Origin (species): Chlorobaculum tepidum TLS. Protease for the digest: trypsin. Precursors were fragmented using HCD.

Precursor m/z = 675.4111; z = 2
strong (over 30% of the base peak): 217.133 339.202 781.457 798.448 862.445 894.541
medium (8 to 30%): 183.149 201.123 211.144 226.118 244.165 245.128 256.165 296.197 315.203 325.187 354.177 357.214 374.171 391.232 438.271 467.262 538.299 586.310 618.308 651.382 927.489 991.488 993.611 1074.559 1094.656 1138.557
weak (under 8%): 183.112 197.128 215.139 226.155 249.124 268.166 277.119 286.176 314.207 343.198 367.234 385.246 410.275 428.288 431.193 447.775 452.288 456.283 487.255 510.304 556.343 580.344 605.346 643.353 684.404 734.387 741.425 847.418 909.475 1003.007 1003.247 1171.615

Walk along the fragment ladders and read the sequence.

Neutral mass 1348.808 Da (precursor m/z 675.4111, 2+).

Beginning at water plus a proton (19.018), read the y ions from the C-terminus:
y2 244.165: +225.147 = a gap (could be K + P, in either order)
y3 315.203: +71.038 = A
y4 428.288: +113.085 = L/I
y5 556.343: +128.055 = Q
y6 684.404: +128.061 = Q
y7 781.457: +97.053 = P
y8 894.541: +113.084 = L/I
y9 993.611: +99.070 = V
y10 1094.656: +101.045 = T
From the final y ion to the whole peptide (MH+): 255.16 = a gap (could be R + V, in either order)

b ladder as read from the N-terminus, with a proton (1.007) as the base:
b ion 256.165: +255.158 = a gap (could be R + V, in either order)
b ion 357.214: +101.049 = T
b ion 456.283: +99.069 = V

These singly charged ions give only part of the sequence: <gap 255.158>TVLPQQLA<gap 225.147>. Read L as L or I.

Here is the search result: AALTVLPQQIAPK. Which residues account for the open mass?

255.158: AAL, 255.158 by calculation
225.147: PK, 225.148 by calculation
Peptide mass: 1348.808 Da (calculated).

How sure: 0.99
Annotation: 226.155 is y2-H2O, 244.165 is y2, 256.165 is b3, 268.166 is internal-ALT-H2O, 286.176 is internal-ALT, 296.197 is internal-LTV-H2O, 314.207 is internal-LTV, 315.203 is y3, 339.202 is b4-H2O, 354.177 is internal-PQQ, 357.214 is b4, 385.246 is internal-ALTV, 391.232 is y7++, 410.275 is y4-H2O, 428.288 is y4, 438.271 is b5-H2O, 447.775 is y8++, 456.283 is b5, 467.262 is internal-LPQQ, 538.299 is internal-PQQIA, 556.343 is y5, 684.404 is y6, 781.457 is y7, 894.541 is y8, 993.611 is y9, 1094.656 is y10
Apparently also in the isolation window: LPFEGAEIM(ox)VAR (2+), giving 211.144 is b2, 487.255 is b4, 605.346 is y5, 734.387 is y6, 862.445 is y8, 991.488 is y9, 1138.557 is y10